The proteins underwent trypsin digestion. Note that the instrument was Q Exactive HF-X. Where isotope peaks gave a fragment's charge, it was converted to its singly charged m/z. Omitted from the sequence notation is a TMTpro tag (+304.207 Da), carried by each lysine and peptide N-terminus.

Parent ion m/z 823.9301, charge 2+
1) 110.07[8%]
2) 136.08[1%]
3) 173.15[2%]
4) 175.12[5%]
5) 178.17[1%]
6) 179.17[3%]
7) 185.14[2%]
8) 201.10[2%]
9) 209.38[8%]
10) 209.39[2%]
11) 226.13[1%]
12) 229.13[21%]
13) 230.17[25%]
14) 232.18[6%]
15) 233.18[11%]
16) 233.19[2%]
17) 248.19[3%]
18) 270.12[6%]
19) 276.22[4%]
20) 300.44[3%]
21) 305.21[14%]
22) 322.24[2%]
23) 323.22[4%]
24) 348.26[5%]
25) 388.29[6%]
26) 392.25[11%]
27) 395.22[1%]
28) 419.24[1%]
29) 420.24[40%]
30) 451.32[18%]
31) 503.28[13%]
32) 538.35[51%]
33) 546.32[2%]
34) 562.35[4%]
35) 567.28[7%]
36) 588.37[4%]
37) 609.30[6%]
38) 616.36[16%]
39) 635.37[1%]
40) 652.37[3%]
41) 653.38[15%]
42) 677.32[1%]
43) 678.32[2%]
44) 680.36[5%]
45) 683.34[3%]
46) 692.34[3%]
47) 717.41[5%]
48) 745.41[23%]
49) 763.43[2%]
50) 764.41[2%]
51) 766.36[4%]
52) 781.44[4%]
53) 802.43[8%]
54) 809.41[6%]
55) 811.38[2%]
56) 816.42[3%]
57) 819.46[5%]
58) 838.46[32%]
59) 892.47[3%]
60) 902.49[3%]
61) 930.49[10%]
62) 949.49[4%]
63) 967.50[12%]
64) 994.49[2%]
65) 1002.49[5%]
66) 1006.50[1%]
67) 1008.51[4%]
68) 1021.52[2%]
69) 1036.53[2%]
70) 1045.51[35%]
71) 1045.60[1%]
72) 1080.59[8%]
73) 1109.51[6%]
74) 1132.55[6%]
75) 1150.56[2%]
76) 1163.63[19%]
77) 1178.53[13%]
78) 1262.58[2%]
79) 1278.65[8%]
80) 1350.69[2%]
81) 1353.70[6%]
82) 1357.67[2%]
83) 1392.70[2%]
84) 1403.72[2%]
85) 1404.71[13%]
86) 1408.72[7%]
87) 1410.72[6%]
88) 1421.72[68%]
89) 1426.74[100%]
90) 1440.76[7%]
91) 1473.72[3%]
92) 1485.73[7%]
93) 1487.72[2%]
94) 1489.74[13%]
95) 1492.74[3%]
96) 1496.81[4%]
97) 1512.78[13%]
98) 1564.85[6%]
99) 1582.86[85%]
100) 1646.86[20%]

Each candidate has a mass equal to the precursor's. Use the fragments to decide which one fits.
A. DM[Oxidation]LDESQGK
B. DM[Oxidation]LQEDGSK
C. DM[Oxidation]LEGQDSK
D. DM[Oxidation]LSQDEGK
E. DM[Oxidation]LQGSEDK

C fits best.

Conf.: very strong
Annotation:
- 305.21: tag ion
- 392.25: a1
- 420.24: b1
- 451.32: y1
- 503.28: b2-CH4SO
- 538.35: y2
- 567.28: b2
- 616.36: b3-CH4SO
- 635.37: y3-H2O
- 652.37: a3
- 653.38: y3
- 680.36: b3
- 745.41: b4-CH4SO
- 763.43: y4-H2O
- 764.41: y4-NH3
- 781.44: y4
- 802.43: b5-CH4SO
- 809.41: b4
- 838.46: y5
- 930.49: b6-CH4SO
- 949.49: y6-H2O
- 967.50: y6
- 994.49: b6
- 1045.51: b7-CH4SO
- 1080.59: y7
- 1109.51: b7
- 1132.55: b8-CH4SO
- 1163.63: y8-CH4SO
- 1178.53: b8-H2O
- 1646.86: p